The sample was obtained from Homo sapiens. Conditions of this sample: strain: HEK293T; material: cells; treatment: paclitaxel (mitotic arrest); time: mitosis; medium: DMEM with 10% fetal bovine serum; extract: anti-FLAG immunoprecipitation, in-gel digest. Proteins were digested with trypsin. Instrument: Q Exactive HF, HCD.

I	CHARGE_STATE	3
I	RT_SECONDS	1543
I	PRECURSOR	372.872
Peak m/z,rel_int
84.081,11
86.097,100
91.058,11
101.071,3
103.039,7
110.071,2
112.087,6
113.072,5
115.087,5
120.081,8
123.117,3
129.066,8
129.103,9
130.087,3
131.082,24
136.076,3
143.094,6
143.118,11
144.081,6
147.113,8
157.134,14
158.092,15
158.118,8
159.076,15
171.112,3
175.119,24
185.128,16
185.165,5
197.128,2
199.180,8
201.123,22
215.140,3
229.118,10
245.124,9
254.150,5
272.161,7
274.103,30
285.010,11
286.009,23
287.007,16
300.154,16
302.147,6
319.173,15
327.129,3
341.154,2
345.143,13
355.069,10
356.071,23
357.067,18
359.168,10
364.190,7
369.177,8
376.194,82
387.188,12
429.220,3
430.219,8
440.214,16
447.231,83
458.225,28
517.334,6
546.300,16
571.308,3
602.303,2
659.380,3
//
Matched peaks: y1 (175.119), y3 (319.173), y4 (376.194), y5 (447.231), y6 (546.300), y7 (659.380), b2 (159.076), b3 (274.103), b4 (387.188), b5 (458.225), b6 (571.308), y1-NH3 (158.092), y2-NH3 (245.124), y3-NH3 (302.147), y4-NH3 (359.168), y5-H2O (429.220), b4-H2O (369.177), b5-H2O (440.214), a2 (131.082), internal AG-CO (101.071), internal AG (129.066), internal VA-CO (143.118), internal IA-CO (157.134), internal VA (171.112), internal IA (185.128), internal DI-CO (201.123), internal DI (229.118), internal ADI (300.154), imm L/I (86.097), imm R-NH3 (112.087)
Ranked matches:
1. SADIALVAGGSR | 0.99
Elemental formula: C46H81N15O17
Monoisotopic mass: 1115.5935 Da
Matched intensity: 70%
Bond coverage: 9 of 11
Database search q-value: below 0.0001
Residues the ladder does not order: S1-A2, G10-S11